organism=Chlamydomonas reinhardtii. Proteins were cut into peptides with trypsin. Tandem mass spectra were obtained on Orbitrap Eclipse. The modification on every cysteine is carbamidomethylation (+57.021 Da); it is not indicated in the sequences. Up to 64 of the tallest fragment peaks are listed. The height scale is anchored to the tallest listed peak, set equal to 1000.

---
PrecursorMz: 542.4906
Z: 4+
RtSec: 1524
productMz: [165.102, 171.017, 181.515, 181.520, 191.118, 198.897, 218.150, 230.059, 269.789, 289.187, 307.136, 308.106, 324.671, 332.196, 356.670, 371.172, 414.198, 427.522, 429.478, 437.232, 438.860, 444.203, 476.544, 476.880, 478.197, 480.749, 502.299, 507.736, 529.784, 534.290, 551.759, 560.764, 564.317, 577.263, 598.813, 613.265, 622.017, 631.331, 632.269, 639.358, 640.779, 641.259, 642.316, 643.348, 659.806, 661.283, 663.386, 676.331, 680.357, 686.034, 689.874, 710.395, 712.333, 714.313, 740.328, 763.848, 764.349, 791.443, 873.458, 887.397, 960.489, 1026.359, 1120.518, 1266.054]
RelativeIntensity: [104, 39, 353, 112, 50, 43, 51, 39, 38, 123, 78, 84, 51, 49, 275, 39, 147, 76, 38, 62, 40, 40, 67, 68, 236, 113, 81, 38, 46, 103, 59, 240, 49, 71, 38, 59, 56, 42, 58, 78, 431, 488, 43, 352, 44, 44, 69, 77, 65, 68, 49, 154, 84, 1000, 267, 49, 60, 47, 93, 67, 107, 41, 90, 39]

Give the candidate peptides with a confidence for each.
* KSDM[Oxidation]YVFCCSYAHNVAAK 0.99

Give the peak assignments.
218.150: y2
289.187: y3
502.299: y5
639.358: y6
710.395: y7
873.458: y8
437.232: y8²⁺
960.489: y9
480.749: y9²⁺
1120.518: y10
560.764: y10²⁺
640.779: y11²⁺
427.522: y11³⁺
714.313: y12²⁺
476.544: y12³⁺
763.848: y13²⁺
478.197: b4
641.259: b5
740.328: b6
887.397: b7
444.203: b7²⁺
551.759: y10-H2O²⁺
632.269: y11-NH3²⁺
414.198: b4-CH4SO
577.263: b5-CH4SO
676.331: b6-CH4SO
613.265: a5
712.333: a6
308.106: internal FC
476.880: y12³⁺+i
764.349: y13²⁺+i

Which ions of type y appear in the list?
y2, y3, y5, y6, y7, y8, y9, y10, y11, y12 and y13.